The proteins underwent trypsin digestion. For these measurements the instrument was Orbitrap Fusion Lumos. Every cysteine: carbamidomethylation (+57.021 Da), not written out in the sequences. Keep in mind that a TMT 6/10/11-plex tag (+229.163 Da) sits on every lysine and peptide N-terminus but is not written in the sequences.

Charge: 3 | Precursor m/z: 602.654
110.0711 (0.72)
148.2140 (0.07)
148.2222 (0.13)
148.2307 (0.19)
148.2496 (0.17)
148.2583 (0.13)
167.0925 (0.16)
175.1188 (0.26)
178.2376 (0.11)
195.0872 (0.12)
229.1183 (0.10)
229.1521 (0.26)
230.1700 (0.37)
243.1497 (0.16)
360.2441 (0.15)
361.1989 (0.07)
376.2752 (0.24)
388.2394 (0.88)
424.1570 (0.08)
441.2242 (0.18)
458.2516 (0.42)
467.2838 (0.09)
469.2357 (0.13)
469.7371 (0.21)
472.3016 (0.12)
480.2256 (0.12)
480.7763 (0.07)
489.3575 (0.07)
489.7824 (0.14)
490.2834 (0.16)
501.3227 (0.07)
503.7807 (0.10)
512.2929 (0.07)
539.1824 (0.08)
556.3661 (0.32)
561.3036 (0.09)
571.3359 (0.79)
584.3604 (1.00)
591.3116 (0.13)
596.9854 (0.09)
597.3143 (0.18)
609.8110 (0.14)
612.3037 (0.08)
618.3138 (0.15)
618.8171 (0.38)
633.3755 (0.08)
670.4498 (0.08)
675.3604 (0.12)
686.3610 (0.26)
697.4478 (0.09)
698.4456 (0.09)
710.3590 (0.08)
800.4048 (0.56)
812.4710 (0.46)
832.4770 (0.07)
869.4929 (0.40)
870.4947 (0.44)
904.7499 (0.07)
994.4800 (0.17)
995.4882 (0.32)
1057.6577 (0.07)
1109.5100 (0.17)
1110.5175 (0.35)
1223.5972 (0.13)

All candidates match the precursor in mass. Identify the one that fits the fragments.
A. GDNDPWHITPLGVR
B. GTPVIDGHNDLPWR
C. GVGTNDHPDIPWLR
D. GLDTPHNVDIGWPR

Candidate B.

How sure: 0.99
Peak annotations: {"584.36": "b4", "388.24": "b2", "571.34": "y4", "110.07": "Imm-H", "800.40": "y6", "812.47": "b6", "870.49": "b7 iso1", "458.25": "y3", "869.49": "b7", "230.17": "cleaved tag", "556.37": "a4", "175.12": "y1", "686.36": "y5", "441.22": "y3-NH3", "994.48": "y8", "1109.51": "y9", "167.09": "internal GH-CO", "618.31": "b10++", "360.24": "a2", "469.24": "y7++", "195.09": "internal GH", "503.78": "b8++", "229.12": "internal ID", "467.28": "b3-H2O", "697.45": "b5", "424.16": "internal DGHN", "361.20": "y2"}